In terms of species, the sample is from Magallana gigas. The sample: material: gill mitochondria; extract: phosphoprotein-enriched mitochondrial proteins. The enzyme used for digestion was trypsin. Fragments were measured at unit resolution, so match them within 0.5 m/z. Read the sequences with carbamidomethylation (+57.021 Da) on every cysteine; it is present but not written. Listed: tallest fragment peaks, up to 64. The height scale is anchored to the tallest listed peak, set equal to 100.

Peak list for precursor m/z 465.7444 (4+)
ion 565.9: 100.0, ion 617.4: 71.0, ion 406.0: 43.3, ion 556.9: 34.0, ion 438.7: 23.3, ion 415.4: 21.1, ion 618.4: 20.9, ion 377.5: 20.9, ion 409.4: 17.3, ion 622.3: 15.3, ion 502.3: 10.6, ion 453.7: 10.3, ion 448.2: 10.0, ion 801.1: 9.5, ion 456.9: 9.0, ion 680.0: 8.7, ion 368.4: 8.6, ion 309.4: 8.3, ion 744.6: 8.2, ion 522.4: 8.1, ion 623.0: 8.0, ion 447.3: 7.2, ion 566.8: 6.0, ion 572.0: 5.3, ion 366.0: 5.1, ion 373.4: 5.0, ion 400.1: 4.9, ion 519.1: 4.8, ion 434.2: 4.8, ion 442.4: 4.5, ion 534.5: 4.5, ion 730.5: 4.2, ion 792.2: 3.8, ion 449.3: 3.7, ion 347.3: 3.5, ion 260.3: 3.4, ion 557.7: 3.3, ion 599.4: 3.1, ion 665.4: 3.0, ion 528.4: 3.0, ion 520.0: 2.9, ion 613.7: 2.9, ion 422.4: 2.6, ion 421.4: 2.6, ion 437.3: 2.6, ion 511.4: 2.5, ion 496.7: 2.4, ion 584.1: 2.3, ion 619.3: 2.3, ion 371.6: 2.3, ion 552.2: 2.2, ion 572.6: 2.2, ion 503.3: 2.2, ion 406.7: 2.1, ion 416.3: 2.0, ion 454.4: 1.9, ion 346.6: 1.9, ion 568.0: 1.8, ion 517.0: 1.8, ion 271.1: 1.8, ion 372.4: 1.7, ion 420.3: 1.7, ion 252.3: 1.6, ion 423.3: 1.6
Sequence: HLDKFLECSLDELIK
Est. probability: 99%
Close rivals: nothing close
Calculated mass: 1858.9499 Da; Mass error: -0.7 ppm; Bonds covered: 7 of 14; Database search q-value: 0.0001; Precursor neutral mass: 1858.948 Da; Residues the ladder does not order: H1-E7, I14-K15
Ion assignments: 260.3 -> y2 | 309.4 -> y5^2 | 373.4 -> y3 | 377.5 -> b9^3 or b6^2 | 409.4 -> y7^2 | 415.4 -> b10^3 | 442.4 -> b7^2 | 453.7 -> b11^3 | 502.3 -> y4 | 503.3 -> y4 M+1 | 522.4 -> b8^2 | 556.9 -> b9-H2O^2 | 565.9 -> b9^2 | 617.4 -> y5 | 618.4 -> y5 M+1 | 622.3 -> b10^2 | 680.0 -> b11^2 | 730.5 -> y6 | 744.6 -> b12^2 | 801.1 -> b13^2